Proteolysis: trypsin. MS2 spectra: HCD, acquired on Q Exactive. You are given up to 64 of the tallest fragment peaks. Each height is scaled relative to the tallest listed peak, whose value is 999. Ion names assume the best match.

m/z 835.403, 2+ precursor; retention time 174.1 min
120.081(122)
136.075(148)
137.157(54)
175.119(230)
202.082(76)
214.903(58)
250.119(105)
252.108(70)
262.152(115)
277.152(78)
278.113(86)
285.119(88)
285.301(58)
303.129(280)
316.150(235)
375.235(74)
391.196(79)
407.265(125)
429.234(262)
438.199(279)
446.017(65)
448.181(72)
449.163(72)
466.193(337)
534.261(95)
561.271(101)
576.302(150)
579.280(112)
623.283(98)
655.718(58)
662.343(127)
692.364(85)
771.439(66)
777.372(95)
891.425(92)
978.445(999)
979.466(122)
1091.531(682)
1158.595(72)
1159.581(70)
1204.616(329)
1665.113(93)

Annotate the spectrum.
978.445 = y9; 1091.531 = y10; 466.193 = b4; 1204.616 = y11; 303.129 = b3; 438.199 = a4; 316.150 = int. DLS; 175.119 = y1; 136.075 = immonium Y; 662.343 = y6; 262.152 = y2; 579.280 = b5; 250.119 = int. NY-28; 561.271 = b5-18; 777.372 = y7; 891.425 = y8; 285.119 = b3-18; 278.113 = int. NY; 692.364 = b6; 391.196 = int. NYL; 277.152 = int. YL; 202.082 = int. SN; 375.235 = y3; 448.181 = b4-18; 449.163 = b4-17

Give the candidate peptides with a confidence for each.
TSNYLISNDATDLSR, very strong, 99%

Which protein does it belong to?
Tubby-like protein (TRIADDRAFT_33067, B3SBY7, Trichoplax adhaerens), residues 51 to 65.

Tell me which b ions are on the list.
b3, b4, b5 and b6.